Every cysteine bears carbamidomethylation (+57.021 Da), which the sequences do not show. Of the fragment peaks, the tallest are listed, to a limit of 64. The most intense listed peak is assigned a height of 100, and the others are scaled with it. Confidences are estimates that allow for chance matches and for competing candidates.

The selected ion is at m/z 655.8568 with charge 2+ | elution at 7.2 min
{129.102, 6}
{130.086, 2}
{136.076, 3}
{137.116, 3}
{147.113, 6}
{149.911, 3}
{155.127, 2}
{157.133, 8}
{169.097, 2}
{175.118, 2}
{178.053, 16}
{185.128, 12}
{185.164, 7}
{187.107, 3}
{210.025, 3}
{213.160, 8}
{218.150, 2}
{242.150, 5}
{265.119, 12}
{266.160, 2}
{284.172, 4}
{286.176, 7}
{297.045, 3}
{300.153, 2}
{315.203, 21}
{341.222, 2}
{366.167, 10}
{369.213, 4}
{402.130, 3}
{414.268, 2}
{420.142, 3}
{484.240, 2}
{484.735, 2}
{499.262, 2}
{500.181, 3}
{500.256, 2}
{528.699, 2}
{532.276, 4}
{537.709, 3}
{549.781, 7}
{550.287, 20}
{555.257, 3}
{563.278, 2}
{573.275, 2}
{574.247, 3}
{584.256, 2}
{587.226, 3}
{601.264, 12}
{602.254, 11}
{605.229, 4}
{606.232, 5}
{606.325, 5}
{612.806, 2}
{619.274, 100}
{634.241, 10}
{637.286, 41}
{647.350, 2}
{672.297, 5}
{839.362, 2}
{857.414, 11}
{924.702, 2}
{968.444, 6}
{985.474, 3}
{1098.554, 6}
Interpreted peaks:
- y1, 147.11
- y2, 284.17
- y6, 672.30
- y8, 857.41
- y9, 985.47
- y10, 1098.55
- y10++, 549.78
- y11++, 606.33
- b2, 213.16
- y1-H2O, 129.10
- y1-NH3, 130.09
- y2-H2O, 266.16
- y9-NH3, 968.44
- y9-H2O++, 484.24
- a2, 185.16
- precursor-NH3++, 647.35
Rank 1: VLLQGKGDSEHK (prob. 0.99)
Mods: none
Chemical formula: C56H95N17O19
Calculated monoisotopic mass: 1309.6990 Da
Mass error: +0.0 ppm
Share of listed intensity explained: 18%
Backbone bonds with an ion: 7 of 11
Protein match: Myosin-9 (MYH9, P35579)
Order not fixed by the main ion series: G5-K6, G7-E10

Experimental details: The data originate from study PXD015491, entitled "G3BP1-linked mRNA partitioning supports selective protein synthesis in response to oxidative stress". Species: Homo sapiens. Sample conditions: strain: PC-3; material: cells; extract: streptavidin pull-down of APEX-biotinylated proteins; silac mix: light empty-vector APEX control and heavy APEX-G3BP1. Protease: trypsin. How were the spectra acquired? On Orbitrap Fusion Lumos, using HCD.